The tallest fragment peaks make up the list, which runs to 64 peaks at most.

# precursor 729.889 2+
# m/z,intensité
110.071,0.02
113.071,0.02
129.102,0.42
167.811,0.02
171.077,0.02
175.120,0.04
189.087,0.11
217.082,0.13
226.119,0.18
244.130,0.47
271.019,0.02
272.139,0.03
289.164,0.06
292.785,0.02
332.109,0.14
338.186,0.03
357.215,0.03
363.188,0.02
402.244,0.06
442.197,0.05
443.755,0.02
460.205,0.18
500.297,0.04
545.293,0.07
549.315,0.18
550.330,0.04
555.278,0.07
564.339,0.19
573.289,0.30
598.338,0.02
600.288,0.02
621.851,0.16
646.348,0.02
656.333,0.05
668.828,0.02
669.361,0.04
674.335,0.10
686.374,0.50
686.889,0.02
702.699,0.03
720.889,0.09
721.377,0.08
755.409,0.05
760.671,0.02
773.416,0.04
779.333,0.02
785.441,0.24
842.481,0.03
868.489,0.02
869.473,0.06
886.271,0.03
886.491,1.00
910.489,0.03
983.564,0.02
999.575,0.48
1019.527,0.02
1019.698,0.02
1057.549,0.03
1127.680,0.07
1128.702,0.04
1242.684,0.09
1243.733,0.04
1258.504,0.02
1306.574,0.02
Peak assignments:
y1 +R	175.120
y2 +N	289.164
y3 +I	402.244
y4 +F	549.315
y5 +H	686.374
y6 +V	785.441
y7 +T	886.491
y7(2+)	443.755
y8 +I	999.575
y8(2+)	500.297
y9 +K	1127.680
y9(2+)	564.339
y10 +D	1242.684
y10(2+)	621.851
b2 +SE	217.082
b3 +D	332.109
b4 +K	460.205
b5 +I	573.289
b6 +T	674.335
y2-NH3	272.139
y7-H2O	868.489
y7-NH3	869.473
b4-H2O	442.197
b5-H2O	555.278
b6-H2O	656.333
a2	189.087
a5	545.293
precursor-H2O(2+)	720.889
precursor-NH3(2+)	721.377
DK internal	244.130
DKI internal	357.215
immonium H	110.071
Potential peptides:
  SEDKITVHFINR | 99%
Theoretical neutral mass: 1457.7627 Da | Share of listed intensity explained: 80% | Measured neutral mass: 1457.763 Da

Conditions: In terms of species, the sample is from Homo sapiens. The fragmentation method was HCD.